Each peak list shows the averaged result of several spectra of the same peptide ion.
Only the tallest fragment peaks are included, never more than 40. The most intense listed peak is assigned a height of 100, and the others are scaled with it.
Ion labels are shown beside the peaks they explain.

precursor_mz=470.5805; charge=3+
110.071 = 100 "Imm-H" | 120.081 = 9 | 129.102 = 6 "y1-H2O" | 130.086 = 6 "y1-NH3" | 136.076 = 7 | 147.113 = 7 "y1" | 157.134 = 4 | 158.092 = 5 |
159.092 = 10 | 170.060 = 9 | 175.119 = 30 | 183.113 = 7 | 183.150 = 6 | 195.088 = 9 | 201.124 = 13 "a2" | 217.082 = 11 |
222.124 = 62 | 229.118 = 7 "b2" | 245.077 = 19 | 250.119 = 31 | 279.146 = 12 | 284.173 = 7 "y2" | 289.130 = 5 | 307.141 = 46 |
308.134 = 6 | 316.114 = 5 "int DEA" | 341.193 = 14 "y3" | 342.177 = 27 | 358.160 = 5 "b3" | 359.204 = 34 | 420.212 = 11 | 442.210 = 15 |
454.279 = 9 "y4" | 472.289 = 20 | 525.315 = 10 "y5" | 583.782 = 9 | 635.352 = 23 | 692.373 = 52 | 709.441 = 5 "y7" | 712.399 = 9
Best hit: LDEVDEALALGHK
Probability: 0.99
Modifications: none
Share of listed intensity explained: 28%
Cleavages seen: 8 of 12
Residues whose order the peaks leave open: L1-D2, V4-E6, A7-L8

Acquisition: Sample: Escherichia coli. Fragmentation was done with HCD.